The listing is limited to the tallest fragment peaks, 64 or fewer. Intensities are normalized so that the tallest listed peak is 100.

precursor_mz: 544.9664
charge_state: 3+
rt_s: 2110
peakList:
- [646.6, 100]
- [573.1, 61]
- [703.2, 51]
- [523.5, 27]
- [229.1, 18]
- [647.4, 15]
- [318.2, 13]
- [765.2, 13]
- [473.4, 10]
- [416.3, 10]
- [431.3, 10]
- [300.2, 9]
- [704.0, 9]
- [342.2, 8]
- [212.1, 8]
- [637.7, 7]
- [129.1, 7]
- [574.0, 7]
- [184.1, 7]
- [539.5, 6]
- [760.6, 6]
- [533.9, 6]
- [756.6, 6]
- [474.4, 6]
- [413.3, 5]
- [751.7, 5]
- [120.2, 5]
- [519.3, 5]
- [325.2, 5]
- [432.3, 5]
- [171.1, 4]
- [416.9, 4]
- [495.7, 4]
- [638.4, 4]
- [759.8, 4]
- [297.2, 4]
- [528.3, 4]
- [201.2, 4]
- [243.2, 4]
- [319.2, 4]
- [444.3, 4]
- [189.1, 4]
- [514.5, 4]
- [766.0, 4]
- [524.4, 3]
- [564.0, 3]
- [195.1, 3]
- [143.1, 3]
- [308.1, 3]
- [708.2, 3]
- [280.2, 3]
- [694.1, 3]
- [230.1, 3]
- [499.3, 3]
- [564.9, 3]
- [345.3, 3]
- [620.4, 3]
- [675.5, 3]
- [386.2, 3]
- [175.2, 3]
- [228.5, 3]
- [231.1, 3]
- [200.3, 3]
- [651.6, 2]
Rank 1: NNLFVVDRSDKLGR 99%
Mass error: +1.8 ppm | Explained intensity: 57% | Bonds covered: 8 of 13 | From protein: AT-rich interactive domain-containing protein 1B (ARID1B, Q8NFD5) | Taxon: Homo sapiens | Residues the ladder does not order: V5-D7, S9-D10, L12-G13
Ion assignments:
120.2 immonium F
175.2 y1
201.2 a2
212.1 b2-NH3
229.1 b2
342.2 b3
345.3 y3
416.3 y7 2+
431.3 y11 3+
473.4 y4
523.5 y9 2+ or b9 2+
573.1 y10 2+
646.6 y11 2+
675.5 y6
703.2 y12 2+

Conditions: Sample source (organism): Homo sapiens. Protease for the digest: trypsin. Fragmentation was done with HCD. Fragment masses are of low resolution, good to about 0.5 m/z.